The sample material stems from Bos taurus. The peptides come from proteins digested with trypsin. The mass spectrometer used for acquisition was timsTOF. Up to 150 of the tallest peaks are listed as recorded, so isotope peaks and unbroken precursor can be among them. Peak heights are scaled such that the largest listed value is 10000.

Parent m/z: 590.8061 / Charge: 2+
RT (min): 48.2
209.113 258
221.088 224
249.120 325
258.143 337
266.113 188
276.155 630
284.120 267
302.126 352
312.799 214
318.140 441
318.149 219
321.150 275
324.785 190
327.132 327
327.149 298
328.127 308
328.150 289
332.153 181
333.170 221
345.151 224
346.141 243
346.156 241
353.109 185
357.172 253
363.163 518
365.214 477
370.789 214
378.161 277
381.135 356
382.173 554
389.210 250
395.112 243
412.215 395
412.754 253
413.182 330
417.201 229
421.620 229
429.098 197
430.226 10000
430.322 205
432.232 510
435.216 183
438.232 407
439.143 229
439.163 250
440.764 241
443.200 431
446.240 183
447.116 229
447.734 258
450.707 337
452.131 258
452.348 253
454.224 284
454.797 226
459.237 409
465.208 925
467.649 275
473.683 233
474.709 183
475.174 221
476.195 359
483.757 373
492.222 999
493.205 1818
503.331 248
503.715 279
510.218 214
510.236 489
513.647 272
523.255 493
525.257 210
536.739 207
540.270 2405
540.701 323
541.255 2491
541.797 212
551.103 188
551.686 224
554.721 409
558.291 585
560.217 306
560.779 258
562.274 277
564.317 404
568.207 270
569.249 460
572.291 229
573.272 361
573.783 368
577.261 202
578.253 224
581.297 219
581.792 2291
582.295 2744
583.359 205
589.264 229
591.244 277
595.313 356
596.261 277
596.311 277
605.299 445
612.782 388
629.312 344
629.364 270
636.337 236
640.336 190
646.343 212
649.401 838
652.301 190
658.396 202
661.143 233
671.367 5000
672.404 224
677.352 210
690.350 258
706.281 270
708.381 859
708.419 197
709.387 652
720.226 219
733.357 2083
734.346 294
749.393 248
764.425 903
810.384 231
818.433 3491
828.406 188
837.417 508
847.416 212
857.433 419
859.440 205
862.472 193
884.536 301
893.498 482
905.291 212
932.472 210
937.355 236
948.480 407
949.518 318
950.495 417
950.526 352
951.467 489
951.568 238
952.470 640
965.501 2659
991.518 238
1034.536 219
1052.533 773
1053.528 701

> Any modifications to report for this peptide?
No reportable modification.

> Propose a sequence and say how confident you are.
1. QSFFLQPGEK | fairly confident

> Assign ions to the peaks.
430.226 is y4 | 671.367 is y6 | 818.433 is y7 | 582.295 is precursor-H2O++ iso1 | 965.501 is y8 | 541.255 is y5-NH3 | 540.270 is y5-H2O | 581.792 is precursor-H2O++ | 733.357 is b6-H2O | 493.205 is b4-NH3 | 492.222 is b4-H2O | 1052.533 is y9 | 1053.528 is y9 iso1 | 276.155 is y2 | 382.173 is internal-SFF | 363.163 is b3 | 510.236 is b4 | 605.299 is b5-H2O | 948.480 is y8-NH3 | 412.215 is y4-H2O | 258.143 is y2-H2O | 734.346 is b6-NH3 | 284.120 is internal-PGE | 346.141 is b3-NH3 | 345.151 is b3-H2O | 333.170 is y3 | 266.113 is internal-PGE-H2O

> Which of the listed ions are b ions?
b3 and b4.

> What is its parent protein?
Major vault protein (MVP, Q3SYU9), residues 306 to 315.

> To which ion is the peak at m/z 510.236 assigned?
Assignment for m/z 510.236: b4, i.e. the first 4 residues (QSFF), charge 1+.